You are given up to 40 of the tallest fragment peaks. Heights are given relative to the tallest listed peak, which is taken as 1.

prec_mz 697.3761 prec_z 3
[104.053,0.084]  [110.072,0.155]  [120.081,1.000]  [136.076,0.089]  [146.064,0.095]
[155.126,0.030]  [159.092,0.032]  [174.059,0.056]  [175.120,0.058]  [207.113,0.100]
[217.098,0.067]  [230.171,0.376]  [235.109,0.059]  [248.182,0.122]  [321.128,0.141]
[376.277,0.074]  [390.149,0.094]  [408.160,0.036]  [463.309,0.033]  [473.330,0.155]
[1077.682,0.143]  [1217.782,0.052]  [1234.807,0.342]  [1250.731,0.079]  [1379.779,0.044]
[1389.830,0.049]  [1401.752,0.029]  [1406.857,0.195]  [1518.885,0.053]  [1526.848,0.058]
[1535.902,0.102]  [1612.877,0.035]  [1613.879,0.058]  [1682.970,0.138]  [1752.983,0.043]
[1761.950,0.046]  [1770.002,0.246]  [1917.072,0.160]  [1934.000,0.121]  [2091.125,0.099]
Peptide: [Acetyl]-MFSFEGDFK[TMT6plex]TRPK[TMT6plex]
Certainty: 99%
PTMs: acetylation on the N-terminus, a TMT 6/10/11-plex tag on K9 and a TMT 6/10/11-plex tag on K13 | Elemental formula: C91[13C]8H150N20[15N]2O25S | Mass error: -0.4 ppm | Bond coverage: 8 of 12 | Species: Homo sapiens | Measured neutral mass: 2089.106 Da | Stretches of unproven order: G6-D7, F8-R11
What each peak is: 104.05: M immonium | 120.08: F immonium | 146.06: a1 | 174.06: b1 | 207.11: internal FS-CO | 217.10: internal FS-H2O | 230.17: intact tag | 235.11: internal FS | 321.13: b2 | 376.28: y1 | 390.15: b3-H2O | 408.16: b3 | 473.33: y2 | 1217.78: y6-NH3 | 1234.81: y6 | 1389.83: y8-NH3 | 1406.86: y8 | 1518.89: y9-NH3 | 1535.90: y9 | 1682.97: y10 | 1752.98: y11-NH3 | 1770.00: y11 | 1917.07: y12

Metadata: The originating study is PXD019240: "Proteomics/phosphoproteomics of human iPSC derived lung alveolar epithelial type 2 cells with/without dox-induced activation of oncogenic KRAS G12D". The sample is from Homo sapiens. Sample details: strain: iPSC line with NKX2-1 GFP and SFTPC tdTomato reporters; material: iPSC-derived alveolar epithelial type 2 cells; genotype: doxycycline-inducible KRAS G12D in AAVS1; extract: whole proteome; tmt mix: doxycycline vs vehicle. Protease: trypsin. Instrument = Q Exactive HF-X. Fragment peaks have been charge-reduced to 1+ wherever their charge could be determined.